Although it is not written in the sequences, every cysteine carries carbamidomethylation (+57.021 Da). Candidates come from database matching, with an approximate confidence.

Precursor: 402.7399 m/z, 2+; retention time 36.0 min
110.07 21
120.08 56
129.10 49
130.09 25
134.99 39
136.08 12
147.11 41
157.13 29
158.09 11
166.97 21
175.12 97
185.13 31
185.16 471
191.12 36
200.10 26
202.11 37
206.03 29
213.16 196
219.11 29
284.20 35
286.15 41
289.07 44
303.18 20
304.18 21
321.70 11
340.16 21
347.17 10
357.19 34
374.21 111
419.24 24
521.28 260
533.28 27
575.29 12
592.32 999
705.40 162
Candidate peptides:
  VLAFAQR 0.99
Modifications: none; Molecular formula: C37H61N11O9; Error: -0.2 ppm; Intensity explained: 86%; Backbone bonds with an ion: 6 of 6; Protein: Forkhead box protein R2 (FOXR2, Q6PJQ5); Position in protein: 286-292; Protein's organism: Homo sapiens; Measured neutral mass: 803.465 Da
Interpreted peaks:
110.07 21 ?
120.08 56 immonium F
129.10 49 ?
130.09 25 ?
134.99 39 ?
136.08 12 ?
147.11 41 ?
157.13 29 internal LA-CO
158.09 11 y1-NH3
166.97 21 ?
175.12 97 y1
185.13 31 internal LA
185.16 471 a2
191.12 36 internal AF-CO
200.10 26 internal AQ
202.11 37 ?
206.03 29 ?
213.16 196 b2
219.11 29 internal AF
284.20 35 b3
286.15 41 y2-NH3
289.07 44 ?
303.18 20 y2
304.18 21 ?
321.70 11 ?
340.16 21 ?
347.17 10 internal FAQ
357.19 34 y3-NH3
374.21 111 y3
419.24 24 ?
521.28 260 y4
533.28 27 ?
575.29 12 y5-NH3
592.32 999 y5
705.40 162 y6

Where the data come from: Derived from Homo sapiens. Digest: trypsin. The spectra were recorded with HCD fragmentation.